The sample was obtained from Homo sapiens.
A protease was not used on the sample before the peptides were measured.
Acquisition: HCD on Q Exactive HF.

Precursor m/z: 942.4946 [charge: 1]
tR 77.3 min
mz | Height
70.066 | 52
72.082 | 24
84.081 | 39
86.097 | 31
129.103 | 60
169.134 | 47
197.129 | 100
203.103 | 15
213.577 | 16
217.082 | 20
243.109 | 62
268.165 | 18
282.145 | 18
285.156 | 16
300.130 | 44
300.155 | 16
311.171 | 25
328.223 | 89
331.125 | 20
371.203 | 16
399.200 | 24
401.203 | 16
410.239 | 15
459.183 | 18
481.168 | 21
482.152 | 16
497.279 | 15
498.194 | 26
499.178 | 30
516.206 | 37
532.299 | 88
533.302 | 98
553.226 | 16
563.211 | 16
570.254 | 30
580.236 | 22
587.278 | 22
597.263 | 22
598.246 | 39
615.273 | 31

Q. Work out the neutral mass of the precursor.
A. 941.487 Da; that is (m/z − 1.00728) times 1.

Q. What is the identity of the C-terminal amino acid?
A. Leucine or isoleucine (L/I).

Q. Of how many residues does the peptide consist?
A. Residue count: 9.

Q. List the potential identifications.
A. SENQGVPVL 0.99

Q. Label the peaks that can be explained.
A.
y3: 328.223
b2: 217.082
b3: 331.125
b4: 459.183
b5: 516.206
b6: 615.273
b5-18: 498.194
b5-17: 499.178
b6-18: 597.263
b6-17: 598.246
a6: 587.278
internal-QGV: 285.156
internal-NQG: 300.130
internal-NQGV: 399.200
Imm-P: 70.066
Imm-V: 72.082
Imm-L/I: 86.097

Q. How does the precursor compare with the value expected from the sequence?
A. The error is +5.8 ppm relative to the theoretical m/z of 942.4891.